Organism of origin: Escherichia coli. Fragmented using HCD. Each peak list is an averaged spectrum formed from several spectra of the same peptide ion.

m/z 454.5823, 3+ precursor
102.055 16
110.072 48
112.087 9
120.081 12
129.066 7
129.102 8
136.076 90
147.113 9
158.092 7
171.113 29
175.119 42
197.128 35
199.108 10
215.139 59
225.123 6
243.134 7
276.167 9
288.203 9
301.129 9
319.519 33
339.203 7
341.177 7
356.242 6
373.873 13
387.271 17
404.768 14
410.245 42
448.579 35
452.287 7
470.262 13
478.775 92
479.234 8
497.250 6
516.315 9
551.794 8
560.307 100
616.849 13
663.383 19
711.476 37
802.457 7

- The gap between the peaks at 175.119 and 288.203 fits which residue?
  The peaks are 113.084 apart, matching leucine or isoleucine (L/I) with residue mass 113.084.

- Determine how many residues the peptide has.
  Length: 10 residues.

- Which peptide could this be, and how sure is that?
  ELYHRFEVLR
Reliability: near certain

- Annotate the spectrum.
  175.119: y1, 288.203: y2, 387.271: y3, 516.315: y4, 663.383: y5, 410.245: y6^2, 478.775: y7^2, 319.519: y7^3, 560.307: y8^2, 373.873: y8^3, 616.849: y9^2, 243.134: b2, 158.092: y1-NH3, 802.457: y6-NH3, 470.262: y7-NH3^2, 551.794: y8-NH3^2, 225.123: b2-H2O, 341.177: b5-H2O^2, 479.234: b7-H2O^2, 102.055: a1, 215.139: a2, 448.579: p-H2O^3, 301.129: internal YH, 110.072: imm. H, 112.087: imm. R-NH3, 120.081: imm. F, 136.076: imm. Y